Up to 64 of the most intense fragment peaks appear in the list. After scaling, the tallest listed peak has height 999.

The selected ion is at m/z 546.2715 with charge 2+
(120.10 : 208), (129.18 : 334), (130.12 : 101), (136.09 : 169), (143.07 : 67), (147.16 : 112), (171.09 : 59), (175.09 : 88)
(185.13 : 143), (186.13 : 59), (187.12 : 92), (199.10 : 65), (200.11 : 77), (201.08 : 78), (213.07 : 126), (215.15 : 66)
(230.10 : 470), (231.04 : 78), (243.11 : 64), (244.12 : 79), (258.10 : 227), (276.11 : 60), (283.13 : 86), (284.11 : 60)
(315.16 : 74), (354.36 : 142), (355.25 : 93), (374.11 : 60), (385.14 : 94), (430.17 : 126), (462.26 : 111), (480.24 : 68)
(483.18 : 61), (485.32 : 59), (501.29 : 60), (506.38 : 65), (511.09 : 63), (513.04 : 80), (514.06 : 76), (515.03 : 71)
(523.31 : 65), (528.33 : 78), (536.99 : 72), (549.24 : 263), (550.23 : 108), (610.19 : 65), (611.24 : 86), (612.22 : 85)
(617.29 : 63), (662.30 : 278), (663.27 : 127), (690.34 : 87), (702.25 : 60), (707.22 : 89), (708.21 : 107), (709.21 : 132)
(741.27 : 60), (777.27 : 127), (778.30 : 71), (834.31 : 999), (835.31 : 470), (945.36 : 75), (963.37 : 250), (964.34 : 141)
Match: [Carbamidomethyl]-AEGDLSSVTR
Match probability: 0.80
Not ruled out: AE[Carbamidomethyl]GDLSSVTR (prob. 0.05)
Too few site-determining ions to place the modification firmly.
Source protein: Uncharacterized protein (A0A913WWE5)
Position in protein: 2079-2088
Species: Exaiptasia diaphana
Marked peaks under the best match: y8 at 834.31 | a2 at 230.10 | y8+i at 835.31 | b1 at 129.18 | y6 at 662.30 | y5 at 549.24 | y9 at 963.37 | b2 at 258.10 | y9+i at 964.34 | y7 at 777.27 | y6+i at 663.27 | b4 at 430.17 | y4 at 462.26 | y5+i at 550.23 | y1 at 175.09 | y9-H2O at 945.36 | b3 at 315.16 | y7+i at 778.30 | y2 at 276.11

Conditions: Taxonomy: Exaiptasia diaphana. Sample details: material: host tissue fraction (symbionts removed). Digested with trypsin. Instrument = Orbitrap Fusion Lumos; fragmentation = HCD. The fragment scans are low resolution (about ±0.5 m/z).